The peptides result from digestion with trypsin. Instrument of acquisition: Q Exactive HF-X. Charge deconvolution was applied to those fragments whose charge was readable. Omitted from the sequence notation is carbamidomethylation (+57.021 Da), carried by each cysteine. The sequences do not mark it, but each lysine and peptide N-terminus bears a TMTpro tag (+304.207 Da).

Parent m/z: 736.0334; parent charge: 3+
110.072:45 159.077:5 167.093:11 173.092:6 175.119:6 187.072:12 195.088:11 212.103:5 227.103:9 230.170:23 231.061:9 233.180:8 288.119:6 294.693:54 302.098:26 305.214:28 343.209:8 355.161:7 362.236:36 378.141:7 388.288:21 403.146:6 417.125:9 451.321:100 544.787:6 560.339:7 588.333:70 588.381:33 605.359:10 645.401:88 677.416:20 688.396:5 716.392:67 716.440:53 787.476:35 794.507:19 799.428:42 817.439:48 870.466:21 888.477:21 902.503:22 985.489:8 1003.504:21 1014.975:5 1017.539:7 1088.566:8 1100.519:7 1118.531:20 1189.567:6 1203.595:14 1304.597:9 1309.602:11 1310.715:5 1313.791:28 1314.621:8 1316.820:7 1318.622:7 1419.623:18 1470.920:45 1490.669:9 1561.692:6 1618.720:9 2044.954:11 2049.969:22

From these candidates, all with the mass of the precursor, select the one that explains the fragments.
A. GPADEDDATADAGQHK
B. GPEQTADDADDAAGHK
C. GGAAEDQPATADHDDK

The answer is B. Per candidate, the matched b and y ions number 7 for A, 25 for B and 2 for C.

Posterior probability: 99%
Assignments: 110.072 (imm H) | 159.077 (int AD-CO) | 167.093 (int GH-CO) | 173.092 (int TA) | 187.072 (int AD) | 195.088 (int GH) | 227.103 (int PE) | 231.061 (int DD) | 288.119 (int TAD) | 294.693 (y2²⁺) | 302.098 (int ADD) | 305.214 (intact tag) | 355.161 (int PEQ) | 362.236 (b1) | 403.146 (int TADD) | 417.125 (int DDAD) | 451.321 (y1) | 544.787 (y8²⁺) | 560.339 (a3) | 588.333 (b3) | 588.381 (y2) | 645.401 (y3) | 688.396 (a4) | 716.392 (b4) | 716.440 (y4) | 787.476 (y5) | 799.428 (b5-H2O) | 817.439 (b5) | 870.466 (b6-H2O) | 888.477 (b6) | 902.503 (y6) | 985.489 (b7-H2O) | 1003.504 (b7) | 1017.539 (y7) | 1088.566 (y8) | 1100.519 (b8-H2O) | 1118.531 (b8) | 1189.567 (b9) | 1203.595 (y9) | 1304.597 (b10) | 1318.622 (y10) | 1419.623 (b11) | 1490.669 (b12) | 1561.692 (b13) | 1618.720 (b14)